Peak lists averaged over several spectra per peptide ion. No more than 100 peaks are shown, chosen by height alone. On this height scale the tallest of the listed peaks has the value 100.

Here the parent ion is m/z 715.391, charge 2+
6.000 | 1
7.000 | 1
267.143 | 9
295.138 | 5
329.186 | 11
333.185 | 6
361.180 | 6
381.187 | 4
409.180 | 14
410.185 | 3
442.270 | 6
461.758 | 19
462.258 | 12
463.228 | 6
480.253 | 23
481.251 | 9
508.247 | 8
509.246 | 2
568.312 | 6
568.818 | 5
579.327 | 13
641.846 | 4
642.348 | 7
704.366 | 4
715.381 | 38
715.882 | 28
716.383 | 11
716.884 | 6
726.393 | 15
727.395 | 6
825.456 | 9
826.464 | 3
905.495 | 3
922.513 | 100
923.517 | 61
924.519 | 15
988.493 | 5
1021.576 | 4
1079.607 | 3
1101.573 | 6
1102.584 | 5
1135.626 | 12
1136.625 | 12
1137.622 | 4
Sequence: FFGGVPVFHIPGR (confidence 0.99)
PTMs: none | Elemental formula: C71H100N18O14 | Theoretical neutral mass: 1428.7666 Da | Order taken from the database: P11-R13
Identified fragments: a2 at 267.143, b2 at 295.138, y3 at 329.186, int(FGGV) at 361.180, a4 at 381.187, b4 at 409.180, b4 isotope at 410.185, y4 at 442.270, y8++ at 461.758, y8++ isotope at 462.258, a5 at 480.253, int(PVFH) at 481.251, b5 at 508.247, b5 isotope at 509.246, y11++ at 568.312, y11++ isotope at 568.818, y5 at 579.327, y12++ at 641.846, b7 at 704.366, precursor++ at 715.381, precursor++ isotope at 715.882, precursor++ 2nd isotope at 716.383, precursor++ 3rd isotope at 716.884, y6 at 726.393, y6 isotope at 727.395, y7 at 825.456, y7 isotope at 826.464, y8 at 922.513, y8 isotope at 923.517, y8 2nd isotope at 924.519, b9 at 988.493, y9 at 1021.576, b10 at 1101.573, b10 isotope at 1102.584, y11 at 1135.626, y11 isotope at 1136.625, y11 2nd isotope at 1137.622

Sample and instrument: The sample analysed here came from Zea mays. Ions fragmented via CID.